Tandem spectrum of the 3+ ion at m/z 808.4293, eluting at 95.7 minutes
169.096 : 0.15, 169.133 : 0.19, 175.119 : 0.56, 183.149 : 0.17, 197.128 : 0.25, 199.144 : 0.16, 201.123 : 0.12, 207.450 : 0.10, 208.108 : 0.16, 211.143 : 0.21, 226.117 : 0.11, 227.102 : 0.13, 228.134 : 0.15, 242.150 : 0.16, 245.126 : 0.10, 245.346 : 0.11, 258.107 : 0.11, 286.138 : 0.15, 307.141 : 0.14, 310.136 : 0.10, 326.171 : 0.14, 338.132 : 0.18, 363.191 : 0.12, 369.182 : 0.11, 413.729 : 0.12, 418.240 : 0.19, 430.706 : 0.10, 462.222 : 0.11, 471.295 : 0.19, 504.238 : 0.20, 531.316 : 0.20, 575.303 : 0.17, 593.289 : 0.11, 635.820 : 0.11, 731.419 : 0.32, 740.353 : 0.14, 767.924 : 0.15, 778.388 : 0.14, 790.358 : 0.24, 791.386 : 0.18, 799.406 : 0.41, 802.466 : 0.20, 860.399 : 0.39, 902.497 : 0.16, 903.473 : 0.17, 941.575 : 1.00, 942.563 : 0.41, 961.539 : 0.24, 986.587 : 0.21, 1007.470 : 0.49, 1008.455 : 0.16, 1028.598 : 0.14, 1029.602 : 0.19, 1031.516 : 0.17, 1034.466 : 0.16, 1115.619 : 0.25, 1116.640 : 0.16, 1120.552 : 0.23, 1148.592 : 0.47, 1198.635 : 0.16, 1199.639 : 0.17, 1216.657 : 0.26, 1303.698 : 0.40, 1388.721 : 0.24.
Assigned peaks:
ion	m/z
y1	175.119
y4	418.240
b7++	430.706
y9++	471.295
b8++	504.238
y5	531.316
b7	860.399
y9	941.575
b8	1007.470
y10	1028.598
b9	1120.552
y12-NH3	1199.639
y13	1303.698
Call: VHFTFNNFISTSSPLSLLGSVR
Certainty: 0.90
Modifications: none; Formula: C111H171N29O32; Mass error: +0.6 ppm; Share of listed intensity explained: 32%; Cleavages seen: 8 of 21; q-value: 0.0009; Protein match: Integrin alpha-X (Itgax, Q9QXH4); Residues: 200-221; Protein's organism: Mus musculus

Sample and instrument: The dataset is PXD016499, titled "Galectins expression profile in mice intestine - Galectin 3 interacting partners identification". Organism(s): Mus musculus. Experimental condition: strain: C57BL/6; material: jejunum enterocytes. The proteins underwent trypsin digestion. Fragmentation mode: HCD.